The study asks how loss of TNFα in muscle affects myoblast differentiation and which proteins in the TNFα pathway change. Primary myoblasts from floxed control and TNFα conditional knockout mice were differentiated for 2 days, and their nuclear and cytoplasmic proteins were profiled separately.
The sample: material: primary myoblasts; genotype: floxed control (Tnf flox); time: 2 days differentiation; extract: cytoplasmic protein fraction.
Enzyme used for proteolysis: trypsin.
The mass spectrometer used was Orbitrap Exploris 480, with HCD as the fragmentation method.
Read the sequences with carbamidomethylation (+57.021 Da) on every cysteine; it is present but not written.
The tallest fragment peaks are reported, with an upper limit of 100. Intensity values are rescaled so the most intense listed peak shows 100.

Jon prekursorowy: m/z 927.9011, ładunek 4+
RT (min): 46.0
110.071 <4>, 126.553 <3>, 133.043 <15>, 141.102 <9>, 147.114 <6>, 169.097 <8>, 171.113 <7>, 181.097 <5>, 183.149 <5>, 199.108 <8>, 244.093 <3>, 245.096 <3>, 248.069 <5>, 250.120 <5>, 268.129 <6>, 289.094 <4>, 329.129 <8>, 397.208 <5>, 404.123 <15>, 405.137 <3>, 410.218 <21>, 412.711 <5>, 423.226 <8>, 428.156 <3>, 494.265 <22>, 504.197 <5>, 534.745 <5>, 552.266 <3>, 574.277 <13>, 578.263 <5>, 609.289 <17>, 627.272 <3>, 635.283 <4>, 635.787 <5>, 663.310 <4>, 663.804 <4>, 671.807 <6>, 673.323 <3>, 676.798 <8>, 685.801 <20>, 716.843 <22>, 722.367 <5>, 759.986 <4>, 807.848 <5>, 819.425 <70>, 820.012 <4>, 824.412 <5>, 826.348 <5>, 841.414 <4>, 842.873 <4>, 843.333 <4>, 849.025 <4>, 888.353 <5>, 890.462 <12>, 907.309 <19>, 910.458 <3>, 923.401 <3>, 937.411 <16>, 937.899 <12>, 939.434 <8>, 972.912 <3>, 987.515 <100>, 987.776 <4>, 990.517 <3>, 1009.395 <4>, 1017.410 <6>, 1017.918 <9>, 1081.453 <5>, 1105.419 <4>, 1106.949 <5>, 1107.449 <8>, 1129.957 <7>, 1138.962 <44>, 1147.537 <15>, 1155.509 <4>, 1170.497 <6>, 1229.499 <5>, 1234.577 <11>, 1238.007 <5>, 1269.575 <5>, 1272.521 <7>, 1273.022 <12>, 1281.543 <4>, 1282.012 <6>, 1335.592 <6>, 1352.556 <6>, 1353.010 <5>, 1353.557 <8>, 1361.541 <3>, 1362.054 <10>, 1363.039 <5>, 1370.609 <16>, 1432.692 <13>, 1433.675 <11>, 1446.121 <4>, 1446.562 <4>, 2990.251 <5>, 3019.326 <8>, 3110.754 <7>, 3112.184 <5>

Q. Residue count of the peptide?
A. It contains 32 residues.

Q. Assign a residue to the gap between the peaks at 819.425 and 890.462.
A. Measured gap 71.037 versus residue mass 71.037: a match to alanine (A).

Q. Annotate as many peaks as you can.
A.
987.515 → y9+
819.425 → y7+
1138.962 → b19++
716.843 → y13++
494.265 → y9++
410.218 → y7++
685.801 → b12++
609.289 → y5+
1370.609 → b12+
937.411 → b16++
133.043 → immonium C(cam)
1147.537 → y10+
404.123 → internal CQD
574.277 → y10++
1432.692 → y13+
1273.022 → b22-NH3++
890.462 → y8+
1234.577 → y11+
1362.054 → b23++ isotope
1017.918 → b17++ isotope
141.102 → internal PA-CO
423.226 → y3+
1353.557 → b12-NH3+
169.097 → internal PA
939.434 → b8+
199.108 → internal TP
329.129 → internal CPA
676.798 → b12-H2O++
1129.957 → b19-H2O++
171.113 → internal IG
1272.521 → b22-H2O++
1352.556 → b23-H2O++
147.114 → y1+
1017.410 → b17++
1229.499 → b21-NH3++
807.848 → b14++
181.097 → internal TP-H2O
722.367 → y6+
635.787 → b11++ isotope
248.069 → internal SC
1353.010 → b23-NH3++
578.263 → b10++
504.197 → internal PM[Oxidation]CV
397.208 → internal PIGE
824.412 → b7+
534.745 → b9++
1269.575 → b11+
1081.453 → b18++
1238.007 → b21++
412.711 → b7++
635.283 → b11++
1281.543 → b22++
110.071 → immonium H
1155.509 → b10+
923.401 → p-H2O++++
673.323 → internal PIGEFE
245.096 → internal PM[Oxidation]
244.093 → internal QD
1361.541 → b23++
552.266 → y4+

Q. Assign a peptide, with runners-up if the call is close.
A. HGKVCELDESNTPM[Oxidation]CVCQDPTSCPAPIGEFEK (secure, 99%)

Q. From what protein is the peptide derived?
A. SPARC (Sparc, P07214), residues 78 to 109.

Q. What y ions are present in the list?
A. y1, y3, y4, y5, y6, y7, y8, y9, y10, y11 and y13.